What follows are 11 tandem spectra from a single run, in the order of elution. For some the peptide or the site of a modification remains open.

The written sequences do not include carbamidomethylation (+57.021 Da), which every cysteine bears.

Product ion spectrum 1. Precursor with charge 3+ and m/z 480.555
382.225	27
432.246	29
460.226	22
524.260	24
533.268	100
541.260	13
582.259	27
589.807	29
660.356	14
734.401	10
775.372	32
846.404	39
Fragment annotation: nothing assigned
Peptide: YLQLDFEGVLY(+79.97)
Conf.: 0.60

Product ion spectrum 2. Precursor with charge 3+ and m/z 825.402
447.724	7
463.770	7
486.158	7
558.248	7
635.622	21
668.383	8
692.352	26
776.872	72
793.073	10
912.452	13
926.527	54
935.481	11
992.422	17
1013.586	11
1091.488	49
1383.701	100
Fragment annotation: [(926.527, "y8"), (463.770, "y8²⁺"), (1383.701, "y13"), (692.352, "y13²⁺"), (992.422, "b9"), (1091.488, "b10 +V"), (447.724, "b9-H3PO4²⁺")]
Peptide: RSSQPS(+79.97)PTAVPASDSPPTKQEVK
Conf.: 0.40
Other contenders: RSS(+79.97)QPSPTAVPASDSPPTKQEVK, 0.10; RS(+79.97)SQPSPTAVPASDSPPTKQEVK, 0.10
These differ only in where the modification sits.

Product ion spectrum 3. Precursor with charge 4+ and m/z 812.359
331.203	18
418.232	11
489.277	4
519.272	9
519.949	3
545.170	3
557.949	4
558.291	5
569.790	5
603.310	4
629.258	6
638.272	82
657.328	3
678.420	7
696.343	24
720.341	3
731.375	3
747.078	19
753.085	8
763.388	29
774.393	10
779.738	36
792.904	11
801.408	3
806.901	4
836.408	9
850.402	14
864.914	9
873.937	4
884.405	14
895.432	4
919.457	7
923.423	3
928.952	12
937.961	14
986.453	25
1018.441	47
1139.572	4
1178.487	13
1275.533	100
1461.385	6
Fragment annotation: [(331.203, "y3 +PSK"), (418.232, "y4 +S"), (489.277, "y5 +A"), (603.310, "y6 +N"), (731.375, "y7 +Q"), (1018.441, "y10 +GDD"), (1178.487, "y11 +C"), (1275.533, "y12 +P"), (638.272, "y12²⁺"), (569.790, "b11²⁺"), (850.402, "b16²⁺"), (986.453, "b19²⁺ +SGQ"), (629.258, "y12-H2O²⁺"), (696.343, "b14-H3PO4²⁺"), (801.408, "b16-H3PO4²⁺"), (545.170, "internal PCGDD")]
Peptide: KDPAFGGKHEAPSS(+79.97)PISGQPCGDDQNASPSK
Conf.: 0.75
Other contenders: KDPAFGGKHEAPS(+79.97)SPISGQPCGDDQNASPSK, 0.15
These differ only in where the modification sits.

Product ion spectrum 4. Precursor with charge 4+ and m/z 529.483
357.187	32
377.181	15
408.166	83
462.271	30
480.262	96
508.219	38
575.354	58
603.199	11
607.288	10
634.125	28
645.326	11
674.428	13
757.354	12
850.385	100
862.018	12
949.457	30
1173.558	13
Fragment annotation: [(377.181, "y3 +DSR"), (508.219, "y4 +M"), (607.288, "y5 +V"), (850.385, "y7 +GW"), (949.457, "y8 +V"), (1173.558, "y10 +SH"), (603.199, "b5"), (408.166, "b4-H3PO4")]
Peptide: HS(+79.97)SNPPLESHVGWVMDSR
Conf.: 0.50
Other contenders: HSS(+79.97)NPPLESHVGWVMDSR, 0.35
These differ only in where the modification sits.

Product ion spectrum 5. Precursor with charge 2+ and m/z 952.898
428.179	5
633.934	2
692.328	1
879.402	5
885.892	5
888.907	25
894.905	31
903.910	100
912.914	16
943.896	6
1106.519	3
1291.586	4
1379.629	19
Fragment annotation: [(692.328, "y7"), (1106.519, "y10 +EVW"), (1379.629, "y12 +SW"), (903.910, "precursor-H3PO4²⁺"), (943.896, "precursor-H2O²⁺")]
Peptide: RS(+79.97)SDSWEVWGSASTNR
Conf.: 0.35
Other contenders: RSS(+79.97)DSWEVWGSASTNR, 0.20
These differ only in where the modification sits.

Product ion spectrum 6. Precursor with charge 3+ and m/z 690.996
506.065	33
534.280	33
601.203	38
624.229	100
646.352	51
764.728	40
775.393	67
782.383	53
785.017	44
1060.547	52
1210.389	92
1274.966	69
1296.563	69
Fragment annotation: [(646.352, "y6"), (775.393, "y7 +E"), (601.203, "b4")]
Peptide: Y(+79.97)QTQPVTLGEVEQVQSGK
Conf.: 0.50
Other contenders: YQT(+79.97)QPVTLGEVEQVQSGK, 0.05
These differ only in where the modification sits.

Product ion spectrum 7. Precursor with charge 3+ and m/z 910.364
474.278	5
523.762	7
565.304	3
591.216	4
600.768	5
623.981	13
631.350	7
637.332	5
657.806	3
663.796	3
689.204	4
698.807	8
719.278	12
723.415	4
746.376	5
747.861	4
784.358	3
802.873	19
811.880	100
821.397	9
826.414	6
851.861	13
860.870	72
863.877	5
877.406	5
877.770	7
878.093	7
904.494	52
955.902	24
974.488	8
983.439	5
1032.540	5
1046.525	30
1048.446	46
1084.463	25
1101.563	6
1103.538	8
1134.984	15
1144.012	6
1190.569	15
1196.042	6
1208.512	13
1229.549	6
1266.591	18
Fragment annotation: [(631.350, "y5"), (746.376, "y6 +D"), (974.488, "y8 +ID"), (1103.538, "y9 +E"), (1266.591, "y10 +Y"), (863.877, "y14²⁺"), (955.902, "y16-H3PO4²⁺"), (1134.984, "y19-H3PO4²⁺"), (1208.512, "y20-H3PO4²⁺")]
Peptide: NTFTAWS(+79.97)DEESDYEIDDRDVNK
Conf.: 0.70
Other contenders: NTFTAWSDEES(+79.97)DYEIDDRDVNK, 0.20
These differ only in where the modification sits.

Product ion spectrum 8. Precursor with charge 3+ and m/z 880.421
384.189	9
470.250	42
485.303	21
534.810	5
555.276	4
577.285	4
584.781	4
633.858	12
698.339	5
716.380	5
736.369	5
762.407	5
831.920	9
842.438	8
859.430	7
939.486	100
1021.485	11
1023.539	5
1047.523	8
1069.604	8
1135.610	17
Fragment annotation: [(485.303, "y5"), (842.438, "y10"), (939.486, "y11 +P"), (470.250, "y11²⁺"), (1135.610, "y13 +PV"), (1021.485, "y21²⁺"), (555.276, "internal PSQEL")]
Peptide: GDLGPASPSQELGS(+79.97)QPVPGGDGAPALGK
Conf.: 0.25
Other contenders: GDLGPAS(+79.97)PSQELGSQPVPGGDGAPALGK, 0.20; GDLGPASPS(+79.97)QELGSQPVPGGDGAPALGK, 0.15
These differ only in where the modification sits.

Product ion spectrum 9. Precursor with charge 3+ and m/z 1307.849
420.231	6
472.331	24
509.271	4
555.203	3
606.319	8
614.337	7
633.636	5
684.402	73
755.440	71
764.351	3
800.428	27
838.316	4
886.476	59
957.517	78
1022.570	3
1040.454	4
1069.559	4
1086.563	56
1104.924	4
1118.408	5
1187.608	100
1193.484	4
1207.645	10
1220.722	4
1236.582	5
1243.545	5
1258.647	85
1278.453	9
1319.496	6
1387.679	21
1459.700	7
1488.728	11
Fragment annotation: [(472.331, "y4"), (684.402, "y6 +PD"), (755.440, "y7 +A"), (886.476, "y8 +M"), (957.517, "y9 +A"), (1086.563, "y10 +E"), (1187.608, "y11 +T"), (1258.647, "y12 +A"), (1387.679, "y13 +E"), (1488.728, "y14 +T")]
Peptide: IDEPST(+79.97)PYHSMMGDDEDACSDTEATEAMAPDILAR
Conf.: 0.30
Other contenders: IDEPSTPYHSMMGDDEDACS(+79.97)DTEATEAMAPDILAR, 0.20; IDEPSTPYHS(+79.97)MMGDDEDACSDTEATEAMAPDILAR, 0.15; IDEPS(+79.97)TPYHSMMGDDEDACSDTEATEAMAPDILAR, 0.15
These differ only in where the modification sits.

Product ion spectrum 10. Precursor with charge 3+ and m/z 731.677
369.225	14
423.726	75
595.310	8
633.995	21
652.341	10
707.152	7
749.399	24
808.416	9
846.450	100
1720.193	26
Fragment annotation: [(369.225, "y3 +PPR"), (595.310, "y5 +PE"), (652.341, "y6 +G"), (749.399, "y7 +P"), (846.450, "y8 +P"), (423.726, "y8²⁺")]
Peptide: (+42.01)-MDPLS(+79.97)PPLCTLPPGPEPPR
Conf.: 0.80
Other contenders: (+42.01)-MDPLSPPLCT(+79.97)LPPGPEPPR, 0.05
These differ only in where the modification sits.

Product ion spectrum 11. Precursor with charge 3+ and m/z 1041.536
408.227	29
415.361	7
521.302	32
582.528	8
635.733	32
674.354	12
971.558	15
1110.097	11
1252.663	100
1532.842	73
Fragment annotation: [(971.558, "y9"), (1532.842, "y14"), (1110.097, "y20²⁺"), (1252.663, "y23²⁺ +PST"), (408.227, "b5-H3PO4"), (521.302, "b6-H3PO4")]
Peptide: GS(+79.97)PALLPSTPTMPLFPHVLDLLAPLDSSR
Conf.: 0.60

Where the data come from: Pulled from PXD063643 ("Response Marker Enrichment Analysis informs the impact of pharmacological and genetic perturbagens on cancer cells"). Derived from Homo sapiens. Recorded for this sample: strain: HL-60; material: acute myeloid leukaemia cell line cells; health: acute myeloid leukaemia; treatment: cytarabine; dose: 2 µM; time: 2 h; extract: phosphopeptide enrichment (TiO2). Proteins were subjected to digestion with trypsin. MS instrument: Q Exactive.